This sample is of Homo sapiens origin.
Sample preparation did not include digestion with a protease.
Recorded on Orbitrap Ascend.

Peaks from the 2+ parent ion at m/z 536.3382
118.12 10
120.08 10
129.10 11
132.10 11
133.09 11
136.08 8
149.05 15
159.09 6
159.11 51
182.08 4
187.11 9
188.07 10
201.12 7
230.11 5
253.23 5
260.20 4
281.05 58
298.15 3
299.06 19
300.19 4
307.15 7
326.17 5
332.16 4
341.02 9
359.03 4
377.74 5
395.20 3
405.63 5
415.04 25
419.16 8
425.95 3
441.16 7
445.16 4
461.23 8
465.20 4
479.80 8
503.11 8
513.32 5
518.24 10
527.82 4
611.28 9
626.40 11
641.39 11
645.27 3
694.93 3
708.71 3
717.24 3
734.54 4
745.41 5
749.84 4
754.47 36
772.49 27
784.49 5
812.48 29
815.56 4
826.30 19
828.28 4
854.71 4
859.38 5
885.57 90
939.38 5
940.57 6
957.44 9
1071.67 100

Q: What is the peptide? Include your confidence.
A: SVLGRIWKL [99%]

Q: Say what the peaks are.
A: 132.10 y1, 260.20 y2, 772.49 y6, 885.57 y7, 187.11 b2, 300.19 b3, 513.32 b5, 626.40 b6, 812.48 b7, 940.57 b8, 159.11 a2, 784.49 a7, 527.82 parent-NH3^2, 1071.67 parent, 159.09 imm. W

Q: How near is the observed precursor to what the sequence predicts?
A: A theoretical m/z of 536.3373 puts the error at +1.7 ppm.

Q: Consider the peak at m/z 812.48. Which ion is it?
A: You are looking at b7 at m/z 812.48, which corresponds to the first 7 residues (SVLGRIW), charge 1+.

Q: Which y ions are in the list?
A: y1, y2, y6 and y7.

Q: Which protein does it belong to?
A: EH domain-containing protein 2 (EHD2, Q9NZN4), residues 484 to 492.